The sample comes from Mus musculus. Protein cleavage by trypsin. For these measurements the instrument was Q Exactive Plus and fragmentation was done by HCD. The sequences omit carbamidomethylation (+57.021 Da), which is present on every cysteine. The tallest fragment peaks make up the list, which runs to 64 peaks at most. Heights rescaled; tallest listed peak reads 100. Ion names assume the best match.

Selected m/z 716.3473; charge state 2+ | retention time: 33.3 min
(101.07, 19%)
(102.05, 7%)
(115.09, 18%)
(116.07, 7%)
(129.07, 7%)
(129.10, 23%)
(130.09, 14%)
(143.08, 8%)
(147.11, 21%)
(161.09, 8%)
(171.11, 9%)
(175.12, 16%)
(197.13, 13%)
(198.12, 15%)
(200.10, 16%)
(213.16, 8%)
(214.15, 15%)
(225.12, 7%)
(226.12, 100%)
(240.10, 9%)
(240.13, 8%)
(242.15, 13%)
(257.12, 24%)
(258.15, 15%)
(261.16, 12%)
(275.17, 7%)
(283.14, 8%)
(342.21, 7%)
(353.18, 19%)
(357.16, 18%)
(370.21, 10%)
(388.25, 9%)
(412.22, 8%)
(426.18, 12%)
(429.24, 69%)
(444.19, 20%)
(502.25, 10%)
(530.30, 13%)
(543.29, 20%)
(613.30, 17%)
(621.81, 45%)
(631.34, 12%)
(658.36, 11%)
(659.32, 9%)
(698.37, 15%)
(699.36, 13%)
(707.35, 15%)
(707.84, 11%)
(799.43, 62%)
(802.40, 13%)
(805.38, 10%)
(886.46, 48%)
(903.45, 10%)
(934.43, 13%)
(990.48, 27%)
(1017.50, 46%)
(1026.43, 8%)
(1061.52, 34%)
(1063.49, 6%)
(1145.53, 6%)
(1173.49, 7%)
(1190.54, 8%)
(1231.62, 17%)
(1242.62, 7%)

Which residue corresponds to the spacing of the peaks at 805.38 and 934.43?
Spacing 129.05 -> glutamate (E), residue mass 129.04.

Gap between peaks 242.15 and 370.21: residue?
A difference of 128.06 is observed; it matches glutamine (Q), residue mass 128.06.

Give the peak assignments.
147.11 = y1+ +K, 275.17 = y2+ +Q, 388.25 = y3+ +L, 805.38 = y6+ +CEQ, 934.43 = y7+ +E, 1190.54 = y9+ +QQ, 242.15 = b2+ +QL, 370.21 = b3+ +Q, 129.10 = y1-H2O+, 130.09 = y1-NH3+, 258.15 = y2-NH3+, 225.12 = b2-NH3+, 353.18 = b3-NH3+, 1026.43 = b8-H2O+, 101.07 = a1+, 214.15 = a2+, 342.21 = a3+, 707.84 = prec-NH3++, 102.05 = immonium E

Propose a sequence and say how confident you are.
QLQQECEQLQK, 99%

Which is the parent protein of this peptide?
Serine/threonine-protein kinase SIK3 (Sik3, Q6P4S6), residues 698 to 708.

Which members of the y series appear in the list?
y1, y2, y3, y6, y7 and y9.

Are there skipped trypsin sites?
Missed cleavages: none.

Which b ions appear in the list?
b2 and b3.